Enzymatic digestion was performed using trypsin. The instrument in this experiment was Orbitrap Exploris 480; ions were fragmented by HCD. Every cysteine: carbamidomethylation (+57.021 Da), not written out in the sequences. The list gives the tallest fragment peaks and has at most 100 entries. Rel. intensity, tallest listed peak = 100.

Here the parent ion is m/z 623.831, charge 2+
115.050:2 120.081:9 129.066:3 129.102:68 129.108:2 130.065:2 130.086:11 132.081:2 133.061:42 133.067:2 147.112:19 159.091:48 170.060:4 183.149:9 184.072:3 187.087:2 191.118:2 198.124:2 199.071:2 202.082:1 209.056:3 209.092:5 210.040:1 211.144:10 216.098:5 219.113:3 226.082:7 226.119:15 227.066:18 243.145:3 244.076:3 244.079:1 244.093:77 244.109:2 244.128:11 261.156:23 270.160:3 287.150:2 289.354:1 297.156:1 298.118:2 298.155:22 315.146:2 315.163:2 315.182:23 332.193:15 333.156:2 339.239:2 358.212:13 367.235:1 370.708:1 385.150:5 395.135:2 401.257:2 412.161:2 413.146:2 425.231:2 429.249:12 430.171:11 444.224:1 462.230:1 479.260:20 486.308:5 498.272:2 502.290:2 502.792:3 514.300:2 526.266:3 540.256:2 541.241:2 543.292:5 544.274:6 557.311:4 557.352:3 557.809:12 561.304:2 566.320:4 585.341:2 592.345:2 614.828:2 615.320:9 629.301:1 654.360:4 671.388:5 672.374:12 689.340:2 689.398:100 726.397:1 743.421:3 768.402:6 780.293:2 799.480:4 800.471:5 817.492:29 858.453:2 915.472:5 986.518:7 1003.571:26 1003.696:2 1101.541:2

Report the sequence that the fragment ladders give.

Since the precursor at m/z 623.831 has charge 2+, its neutral mass is 1245.647 Da.

Reading from the C-terminal end, the y series starts at water plus a proton (19.018):
y1 147.112: +128.094 = K
y2 261.156: +114.044 = N
y3 332.193: +71.037 = A
y4 479.260: +147.067 = F
y5 592.345: +113.085 = L/I
y6 689.398: +97.053 = P
y7 817.492: +128.094 = K
y8 1003.571: +186.079 = W
Difference between MH+ and the last y ion: 243.08 = a gap that could be D + Q, or E + N, or G + W

The b ions, taken from the N-terminus, build up from a proton (1.007):
b2 244.093: +243.086 = a gap that could be D + Q, or E + N, or G + W
b3 430.171: +186.078 = W
b ion 768.402: +338.231 = a stretch of undetermined residues
b ion 915.472: +147.070 = F
b ion 986.518: +71.046 = A
Step from the final b ion to the whole peptide (MH+ - H2O): 242.13 = a gap that could be E + L/I, or K + N

Together the steps give (243.086 Da)WKPLFANK, with each open stretch written as its mass. Mass does not tell L from I, so L stands for either.

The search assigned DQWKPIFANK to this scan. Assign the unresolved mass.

243.086 Da is DQ, whose residues add up to 243.086.
The whole peptide comes to 1245.651 Da, against 1245.647 measured.

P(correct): 0.99
Peak assignments: 689.40 (y6); 244.09 (b2); 129.10 (y1-H2O); 159.09 (Imm-W); 817.49 (y7); 1003.57 (y8); 315.18 (internal WK); 261.16 (y2); 479.26 (y4); 147.11 (y1); 227.07 (b2-NH3); 332.19 (y3); 358.21 (internal PIF); 672.37 (y6-NH3); 429.25 (internal PIFA); 557.81 (y9-NH3++); 244.13 (y2-NH3); 130.09 (y1-NH3); 430.17 (b3); 211.14 (internal PI); 120.08 (Imm-F); 615.32 (p-NH3++); 183.15 (internal PI-CO); 226.08 (b2-H2O); 986.52 (b8); 768.40 (b6); 800.47 (y7-NH3); 216.10 (a2); 915.47 (b7); 486.31 (internal KPIF); 543.29 (internal PIFAN); 566.32 (y9++); 243.15 (y2-H2O); 219.11 (internal FA); 592.35 (y5); 413.15 (b3-NH3); 541.24 (b4-NH3); 540.26 (b4-H2O); 191.12 (internal FA-CO); 339.24 (internal KPI); 614.83 (p-H2O++); 502.29 (y8++); 412.16 (b3-H2O); 315.15 (internal QW); 333.16 (internal FAN); 315.16 (y3-NH3); 287.15 (internal QW-CO); 462.23 (y4-NH3)